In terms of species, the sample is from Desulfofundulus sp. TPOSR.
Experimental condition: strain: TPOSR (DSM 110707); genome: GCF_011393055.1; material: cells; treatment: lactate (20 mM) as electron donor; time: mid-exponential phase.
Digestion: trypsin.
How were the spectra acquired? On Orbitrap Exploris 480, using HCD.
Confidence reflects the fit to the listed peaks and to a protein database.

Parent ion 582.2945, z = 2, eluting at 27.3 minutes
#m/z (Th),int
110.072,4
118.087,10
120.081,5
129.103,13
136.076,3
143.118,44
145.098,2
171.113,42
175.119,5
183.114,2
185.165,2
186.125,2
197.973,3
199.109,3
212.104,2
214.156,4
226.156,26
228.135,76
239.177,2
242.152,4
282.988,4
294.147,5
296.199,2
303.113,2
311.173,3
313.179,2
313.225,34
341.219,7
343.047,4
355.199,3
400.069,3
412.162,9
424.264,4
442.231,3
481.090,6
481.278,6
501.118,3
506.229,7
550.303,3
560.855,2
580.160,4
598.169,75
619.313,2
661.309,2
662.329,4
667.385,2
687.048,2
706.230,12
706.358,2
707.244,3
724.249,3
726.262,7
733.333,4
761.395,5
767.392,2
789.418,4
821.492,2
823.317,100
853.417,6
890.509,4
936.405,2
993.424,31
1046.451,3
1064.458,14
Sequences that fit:
1) NPVFSLPDM[Oxidation]K (0.90)
Modified residues: oxidation on M9
Theoretical neutral mass: 1162.5692 Da
Precursor error: +4.5 ppm
Intensity explained: 8%
Cleavages seen: 6 of 9
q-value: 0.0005
Protein: sulfate adenylyltransferase (SAMN02745219_03055, A0A1M6L4S9)
Observed mass: 1162.574 Da
Order not shown by the fragments: N1-P2, P7-D8, M9-K10
Assignments:
129.103 → y1-H2O
506.229 → y4
853.417 → y7
294.147 → y2
120.081 → Imm-F
789.418 → y7-CH4SO
311.173 → b3
442.231 → y4-CH4SO
706.358 → y6
212.104 → b2
619.313 → y5